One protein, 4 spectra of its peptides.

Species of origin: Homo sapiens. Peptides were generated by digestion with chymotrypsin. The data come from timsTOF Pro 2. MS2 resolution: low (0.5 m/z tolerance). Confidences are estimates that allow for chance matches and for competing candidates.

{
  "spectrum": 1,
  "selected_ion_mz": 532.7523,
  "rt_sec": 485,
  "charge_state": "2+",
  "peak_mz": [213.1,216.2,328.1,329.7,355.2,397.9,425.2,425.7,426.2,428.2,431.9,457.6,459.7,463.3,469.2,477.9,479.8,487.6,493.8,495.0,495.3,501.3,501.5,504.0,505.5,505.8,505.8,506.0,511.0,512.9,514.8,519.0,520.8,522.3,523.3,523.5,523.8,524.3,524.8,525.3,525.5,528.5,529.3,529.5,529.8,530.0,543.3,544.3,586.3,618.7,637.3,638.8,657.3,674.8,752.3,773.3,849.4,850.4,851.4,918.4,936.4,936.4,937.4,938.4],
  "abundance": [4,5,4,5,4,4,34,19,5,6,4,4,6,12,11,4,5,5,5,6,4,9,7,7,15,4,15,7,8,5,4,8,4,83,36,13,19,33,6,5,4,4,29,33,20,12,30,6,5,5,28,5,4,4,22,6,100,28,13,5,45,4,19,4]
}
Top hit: KSPDDPSRY - 0.99
Fragment matches: 849.4 -> y7, 522.3 -> y4, 936.4 -> y8, 523.3 -> y4 iso1, 425.2 -> y3, 543.3 -> b5, 637.3 -> y5, 850.4 -> y7 iso1, 752.3 -> y6, 523.8 -> p-H2O²⁺, 428.2 -> b4, 544.3 -> b5 iso1, 216.2 -> b2, 918.4 -> y8-H2O

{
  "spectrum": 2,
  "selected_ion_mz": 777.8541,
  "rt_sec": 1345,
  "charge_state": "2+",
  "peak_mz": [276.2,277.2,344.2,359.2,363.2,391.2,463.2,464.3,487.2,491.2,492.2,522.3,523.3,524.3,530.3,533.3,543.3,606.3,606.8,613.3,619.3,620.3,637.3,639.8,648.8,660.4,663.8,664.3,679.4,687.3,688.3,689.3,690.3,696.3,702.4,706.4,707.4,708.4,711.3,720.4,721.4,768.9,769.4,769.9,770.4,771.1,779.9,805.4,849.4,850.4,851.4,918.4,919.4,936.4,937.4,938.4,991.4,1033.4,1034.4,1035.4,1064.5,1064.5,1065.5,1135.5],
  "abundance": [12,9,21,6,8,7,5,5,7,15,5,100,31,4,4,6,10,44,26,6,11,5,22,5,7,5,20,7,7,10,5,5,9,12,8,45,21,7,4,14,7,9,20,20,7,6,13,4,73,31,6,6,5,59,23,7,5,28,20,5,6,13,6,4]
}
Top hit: DLDFKSPDDPSRY - 0.99
Fragment matches: 522.3 -> y4, 849.4 -> y7, 936.4 -> y8, 706.4 -> b6, 606.3 -> y10²⁺, 850.4 -> y7 iso1, 523.3 -> y4 iso1, 1033.4 -> b9, 937.4 -> y8 iso1, 637.3 -> y5, 344.2 -> b3, 707.4 -> b6 iso1, 1034.4 -> b9 iso1, 663.8 -> y11²⁺, 491.2 -> b4, 720.4 -> y12²⁺, 1064.5 -> y9, 619.3 -> b5, 687.3 -> b12²⁺, 768.9 -> p-H2O²⁺, 1065.5 -> y9 iso1, 463.2 -> a4, 492.2 -> b4 iso1

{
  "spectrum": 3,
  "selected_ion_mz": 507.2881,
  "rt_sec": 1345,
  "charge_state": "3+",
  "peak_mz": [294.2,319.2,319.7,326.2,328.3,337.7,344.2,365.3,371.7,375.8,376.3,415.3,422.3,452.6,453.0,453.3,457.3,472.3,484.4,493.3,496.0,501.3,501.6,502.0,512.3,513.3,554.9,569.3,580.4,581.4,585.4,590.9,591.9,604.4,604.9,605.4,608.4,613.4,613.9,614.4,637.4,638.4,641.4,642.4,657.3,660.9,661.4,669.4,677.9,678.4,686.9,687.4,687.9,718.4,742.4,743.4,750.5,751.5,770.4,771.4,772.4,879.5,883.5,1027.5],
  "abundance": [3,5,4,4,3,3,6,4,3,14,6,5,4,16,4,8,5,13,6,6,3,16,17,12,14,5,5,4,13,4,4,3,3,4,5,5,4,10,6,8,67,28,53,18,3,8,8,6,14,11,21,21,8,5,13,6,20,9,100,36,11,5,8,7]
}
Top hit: LRIEEELGSKAKF - 0.99
Fragment matches: 770.4 -> b6, 637.4 -> y6, 641.4 -> b5, 771.4 -> b6 iso1, 638.4 -> y6 iso1, 750.5 -> y7, 642.4 -> b5 iso1, 501.6 -> p-H2O³⁺, 452.6 -> b12³⁺, 375.8 -> y7²⁺, 512.3 -> b4, 677.9 -> b12²⁺, 580.4 -> y5, 613.4 -> a5, 751.5 -> y7 iso1, 883.5 -> b7, 1027.5 -> b9, 613.9 -> b11²⁺, 484.4 -> a4, 493.3 -> y4, 879.5 -> y8, 513.3 -> b4 iso1, 319.2 -> y6²⁺, 581.4 -> y5 iso1, 294.2 -> y2

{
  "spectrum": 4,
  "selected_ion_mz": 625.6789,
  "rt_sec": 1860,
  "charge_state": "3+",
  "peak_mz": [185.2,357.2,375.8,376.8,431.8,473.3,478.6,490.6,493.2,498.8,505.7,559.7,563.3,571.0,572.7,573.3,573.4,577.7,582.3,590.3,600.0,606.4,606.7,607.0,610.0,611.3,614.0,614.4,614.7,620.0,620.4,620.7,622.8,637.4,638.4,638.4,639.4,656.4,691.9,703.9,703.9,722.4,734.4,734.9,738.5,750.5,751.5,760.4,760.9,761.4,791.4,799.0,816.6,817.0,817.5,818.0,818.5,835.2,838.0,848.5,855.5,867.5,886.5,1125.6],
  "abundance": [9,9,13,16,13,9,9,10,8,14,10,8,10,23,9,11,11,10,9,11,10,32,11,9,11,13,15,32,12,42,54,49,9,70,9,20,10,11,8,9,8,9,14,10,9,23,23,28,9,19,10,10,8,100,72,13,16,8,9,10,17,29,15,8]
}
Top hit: NQLLRIEEELGSKAKF - 0.99
Fragment matches: 817.0 -> y14²⁺, 637.4 -> y6, 867.5 -> b7, 760.4 -> y13²⁺, 750.5 -> y7, 855.5 -> b15²⁺, 498.8 -> b8²⁺, 375.8 -> y7²⁺, 563.3 -> b9²⁺ or y5-NH3, 791.4 -> b14²⁺, 738.5 -> b6, 703.9 -> y12²⁺, 638.4 -> y6 iso1, 493.2 -> y4, 1125.6 -> b9, 691.9 -> b12²⁺

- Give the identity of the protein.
  Alpha-enolase (ENO1, P06733).

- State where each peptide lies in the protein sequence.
  DLDFKSPDDPSRY (258-270), KSPDDPSRY (262-270), NQLLRIEEELGSKAKF (408-423), LRIEEELGSKAKF (411-423).

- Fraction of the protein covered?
  The peptides cover 29 of the 434 residues, i.e. 7%.